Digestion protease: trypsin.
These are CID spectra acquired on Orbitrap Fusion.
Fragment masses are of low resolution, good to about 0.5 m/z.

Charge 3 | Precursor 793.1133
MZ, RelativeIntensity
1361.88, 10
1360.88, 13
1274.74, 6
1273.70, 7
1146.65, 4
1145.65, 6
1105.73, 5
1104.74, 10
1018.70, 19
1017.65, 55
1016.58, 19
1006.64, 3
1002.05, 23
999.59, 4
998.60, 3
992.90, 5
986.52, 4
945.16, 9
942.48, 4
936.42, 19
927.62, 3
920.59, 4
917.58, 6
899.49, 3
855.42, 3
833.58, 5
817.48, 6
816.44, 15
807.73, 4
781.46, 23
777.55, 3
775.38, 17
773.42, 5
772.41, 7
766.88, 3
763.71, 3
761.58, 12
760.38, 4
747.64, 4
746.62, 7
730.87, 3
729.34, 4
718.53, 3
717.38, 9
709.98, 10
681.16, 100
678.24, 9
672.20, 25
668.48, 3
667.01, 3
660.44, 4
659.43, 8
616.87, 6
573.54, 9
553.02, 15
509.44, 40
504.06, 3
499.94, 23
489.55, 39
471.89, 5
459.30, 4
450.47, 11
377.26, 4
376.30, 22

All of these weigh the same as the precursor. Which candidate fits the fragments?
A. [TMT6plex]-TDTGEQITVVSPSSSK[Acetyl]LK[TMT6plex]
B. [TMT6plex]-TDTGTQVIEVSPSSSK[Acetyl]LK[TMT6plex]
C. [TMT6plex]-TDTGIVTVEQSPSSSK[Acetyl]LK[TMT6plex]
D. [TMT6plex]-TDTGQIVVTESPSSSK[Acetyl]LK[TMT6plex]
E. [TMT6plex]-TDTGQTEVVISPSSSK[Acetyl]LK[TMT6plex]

Selected: C, [TMT6plex]-TDTGIVTVEQSPSSSK[Acetyl]LK[TMT6plex].

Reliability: 0.99
Assigned peaks:
y1 376.30
y1 isotope 377.26
y2 489.55
y7++ 509.44
y8++ 553.02
b9++ 573.54
y9++ 616.87
y3 659.43
y3 isotope 660.44
b11++ 681.16
b5 717.38
b5 isotope 718.53
y11++ 730.87
y4 746.62
y4 isotope 747.64
y12++ 781.46
b6 or b14++ 816.44
y5 833.58
b7-H2O 899.49
b7 917.58
y6 920.59
b16-H2O++ or b16-NH3++ 936.42
b16++ 945.16
b8-H2O 998.60
b8 1016.58
y7 1017.65
y7 isotope 1018.70
y8 1104.74
y8 isotope 1105.73
b9 1145.65
b9 isotope 1146.65
b10 1273.70
b10 isotope 1274.74
b11 1360.88